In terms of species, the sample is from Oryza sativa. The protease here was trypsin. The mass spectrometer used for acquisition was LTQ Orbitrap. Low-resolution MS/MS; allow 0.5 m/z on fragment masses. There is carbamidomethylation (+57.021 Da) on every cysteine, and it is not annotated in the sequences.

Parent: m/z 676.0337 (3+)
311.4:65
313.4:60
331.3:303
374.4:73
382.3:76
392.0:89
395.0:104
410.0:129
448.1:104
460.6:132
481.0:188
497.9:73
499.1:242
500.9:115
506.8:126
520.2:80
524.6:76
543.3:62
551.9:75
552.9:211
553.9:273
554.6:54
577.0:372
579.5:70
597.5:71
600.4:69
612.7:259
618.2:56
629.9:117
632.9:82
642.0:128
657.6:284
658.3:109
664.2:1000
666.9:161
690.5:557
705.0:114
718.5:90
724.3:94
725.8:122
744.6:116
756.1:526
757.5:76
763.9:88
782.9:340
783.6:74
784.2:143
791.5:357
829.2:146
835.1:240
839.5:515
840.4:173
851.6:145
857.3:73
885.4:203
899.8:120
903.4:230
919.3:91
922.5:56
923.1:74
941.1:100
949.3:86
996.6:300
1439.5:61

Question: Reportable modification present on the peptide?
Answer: None.

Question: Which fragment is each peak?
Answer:
690.5: y14++
756.1: y15++
839.5: b17-H2O++
577.0: y11++
791.5: y16++
331.3: y3
996.6: y10
499.1: y10++
835.1: y17++
885.4: y18++
506.8: b10-H2O++
899.8: y9
313.4: y3-H2O

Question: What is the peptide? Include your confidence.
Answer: QQTSAMGGLRPDLVAGIPSK
Estimated probability: 99%

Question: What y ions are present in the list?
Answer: y3, y9, y10, y11, y14, y15, y16, y17 and y18.

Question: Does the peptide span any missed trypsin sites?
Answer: None.